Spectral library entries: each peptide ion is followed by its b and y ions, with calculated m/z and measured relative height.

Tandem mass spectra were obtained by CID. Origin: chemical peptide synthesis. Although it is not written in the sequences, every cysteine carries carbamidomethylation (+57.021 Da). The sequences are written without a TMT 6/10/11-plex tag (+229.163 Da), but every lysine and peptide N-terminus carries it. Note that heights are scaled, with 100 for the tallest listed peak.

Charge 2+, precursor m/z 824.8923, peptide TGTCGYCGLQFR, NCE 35
[322.187,13%] [y2]  [331.218,52%] [b1]  [388.239,26%] [b2]  [450.246,17%] [y3]  [489.287,52%] [b3]  [563.330,30%] [y4]
[620.352,65%] [y5]  [631.276,26%] [y10 2+]  [649.318,48%] [b4]  [706.339,61%] [b5]  [780.382,57%] [y6]  [869.402,78%] [b6]
[943.445,22%] [y7]  [1000.467,78%] [y8]  [1029.433,57%] [b7]  [1086.455,78%] [b8]  [1160.498,70%] [y9]  [1199.539,83%] [b9]
[1261.545,39%] [y10]  [1318.567,100%] [y11]  [1327.597,74%] [b10]  [1474.666,57%] [b11]

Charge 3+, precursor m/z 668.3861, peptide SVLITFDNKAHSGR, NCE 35
[232.140,2%] [y2]  [317.202,9%] [b1]  [319.172,5%] [y3]  [416.271,10%] [b2]  [442.767,3%] [y6 2+]  [456.231,9%] [y4]
[499.788,100%] [y7 2+]  [527.268,8%] [y5]  [529.355,20%] [b3]  [557.302,5%] [y8 2+]  [630.836,6%] [y9 2+]  [642.439,27%] [b4]
[681.360,9%] [y10 2+]  [737.902,11%] [y11 2+]  [738.945,13%] [b9 2+]  [743.486,10%] [b5]  [774.464,23%] [b10 2+]  [794.444,13%] [y12 2+]
[842.993,13%] [b11 2+]  [843.978,22%] [y13 2+]  [884.526,2%] [y6]  [886.509,9%] [b12 2+]  [890.555,4%] [b6]  [915.020,31%] [b13 2+]
[998.569,5%] [y7]  [1005.582,42%] [b7]  [1113.596,1%] [y8]  [1119.625,2%] [b8]  [1260.665,1%] [y9]  [1361.712,2%] [y10]

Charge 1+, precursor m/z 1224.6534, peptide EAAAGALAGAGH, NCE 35
[359.213,4%] [b1]  [412.194,3%] [y5]  [430.250,8%] [b2]  [501.287,16%] [b3]  [525.278,4%] [y6]  [572.324,24%] [b4]
[596.315,2%] [y7]  [629.346,42%] [b5]  [653.337,9%] [y8]  [700.383,85%] [b6]  [724.374,9%] [y9]  [795.411,10%] [y10]
[813.467,100%] [b7]  [866.448,18%] [y11]  [884.504,100%] [b8]  [941.525,69%] [b9]  [1012.562,88%] [b10]  [1069.584,88%] [b11]

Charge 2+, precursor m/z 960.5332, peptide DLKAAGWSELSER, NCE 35
[345.197,6%] [b1]  [458.281,2%] [b2]  [504.278,7%] [y4]  [507.821,1%] [b6 2+]  [600.861,2%] [b7 2+]  [633.320,1%] [y5]
[644.377,3%] [b8 2+]  [708.898,7%] [b9 2+]  [720.352,3%] [y6]  [731.896,2%] [y11 2+]  [765.440,5%] [b10 2+]  [788.438,100%] [y12 2+]
[808.956,4%] [b11 2+]  [815.539,10%] [b3]  [873.477,10%] [b12 2+]  [886.576,9%] [b4]  [906.432,14%] [y7]  [1014.635,3%] [b6]
[1034.490,7%] [y9]  [1105.527,10%] [y10]  [1200.714,3%] [b7]  [1287.746,3%] [b8]  [1416.789,6%] [b9]  [1462.785,3%] [y11]
[1529.873,2%] [b10]  [1575.869,5%] [y12]  [1745.947,7%] [b12]